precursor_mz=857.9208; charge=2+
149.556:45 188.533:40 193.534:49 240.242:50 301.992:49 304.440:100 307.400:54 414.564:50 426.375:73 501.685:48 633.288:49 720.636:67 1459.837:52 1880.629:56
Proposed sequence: MSDLSVIGHPIDSESK, probability 0.60; alternatively another sequence or form, probability 0.40
Assigned peaks:
633.288: b6

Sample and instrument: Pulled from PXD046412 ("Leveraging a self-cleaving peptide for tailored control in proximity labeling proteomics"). The sample analysed here came from Homo sapiens. The protein sample was treated with trypsin for digestion. The instrument in this experiment was Q Exactive HF. These are deconvoluted peaks, so an ion of higher charge, the precursor included, can appear at its 1+ m/z.